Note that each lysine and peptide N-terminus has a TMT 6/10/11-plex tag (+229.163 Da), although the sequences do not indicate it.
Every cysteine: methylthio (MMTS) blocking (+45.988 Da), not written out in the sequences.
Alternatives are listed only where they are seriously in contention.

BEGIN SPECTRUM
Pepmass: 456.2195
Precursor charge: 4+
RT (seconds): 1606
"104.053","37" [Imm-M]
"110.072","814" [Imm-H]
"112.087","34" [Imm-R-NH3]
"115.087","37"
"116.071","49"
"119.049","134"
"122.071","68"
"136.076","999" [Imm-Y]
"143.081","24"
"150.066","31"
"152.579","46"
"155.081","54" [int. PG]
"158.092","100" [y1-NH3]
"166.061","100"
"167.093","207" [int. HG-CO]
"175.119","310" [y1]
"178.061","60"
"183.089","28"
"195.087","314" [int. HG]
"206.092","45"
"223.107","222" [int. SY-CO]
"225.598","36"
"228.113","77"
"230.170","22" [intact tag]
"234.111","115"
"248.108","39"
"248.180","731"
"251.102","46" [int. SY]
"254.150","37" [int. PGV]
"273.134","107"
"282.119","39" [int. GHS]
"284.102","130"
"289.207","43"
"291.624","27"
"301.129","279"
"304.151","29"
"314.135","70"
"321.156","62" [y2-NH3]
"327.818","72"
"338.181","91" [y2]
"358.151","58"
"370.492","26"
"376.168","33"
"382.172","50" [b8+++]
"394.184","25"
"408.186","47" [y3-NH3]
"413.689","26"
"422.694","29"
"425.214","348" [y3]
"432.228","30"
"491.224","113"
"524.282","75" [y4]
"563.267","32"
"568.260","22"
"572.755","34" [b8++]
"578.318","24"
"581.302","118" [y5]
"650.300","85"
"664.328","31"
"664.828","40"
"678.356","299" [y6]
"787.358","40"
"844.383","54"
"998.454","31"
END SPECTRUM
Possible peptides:
1) YHGHSMSDPGVSYR, fairly confident
Intensity explained: 59%
Source protein: Pyruvate dehydrogenase E1 component subunit alpha (PDHA1, A0A5F9DSA1)
Neutral mass: 1820.849 Da
Stretches of unproven order: Y1-D8

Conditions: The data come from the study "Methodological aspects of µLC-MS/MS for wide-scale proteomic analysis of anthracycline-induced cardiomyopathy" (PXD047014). Source organism: Oryctolagus cuniculus. Sample conditions: strain: New Zealand White; material: left ventricular myocardium; tmt channels: daunorubicin-treated and saline control, 3 animals each. Peptides were generated by digestion with trypsin. Acquired on Q Exactive with HCD.